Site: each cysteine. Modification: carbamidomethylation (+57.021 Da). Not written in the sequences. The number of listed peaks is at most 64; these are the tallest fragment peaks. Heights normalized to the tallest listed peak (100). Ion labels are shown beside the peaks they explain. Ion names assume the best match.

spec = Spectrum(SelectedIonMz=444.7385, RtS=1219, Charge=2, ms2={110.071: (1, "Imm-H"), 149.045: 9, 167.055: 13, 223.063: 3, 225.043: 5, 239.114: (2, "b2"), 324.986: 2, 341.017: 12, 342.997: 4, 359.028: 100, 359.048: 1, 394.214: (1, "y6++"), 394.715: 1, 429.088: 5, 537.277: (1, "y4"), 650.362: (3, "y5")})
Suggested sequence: THLSQFR
Conf.: 0.90
Competing matches: none
Theoretical neutral mass: 887.4613 Da
Mass error: +1.2 ppm
Intensity explained: 5%
Cleavages seen: 3 of 6
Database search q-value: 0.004
Protein match: 40s ribosomal protein s13 (A0A0F7SIP2)
Location: 100-106
Organism: Phaffia rhodozyma
Measured neutral mass: 887.462 Da

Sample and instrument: The specimen is from Phaffia rhodozyma. Sample conditions: strain: CBS 6938; genotype: wild type; material: cells; time: 12 h culture; extract: K-ε-GG ubiquitin remnant peptide enrichment. The peptides result from digestion with trypsin. Run on Q Exactive HF-X, fragmented with HCD.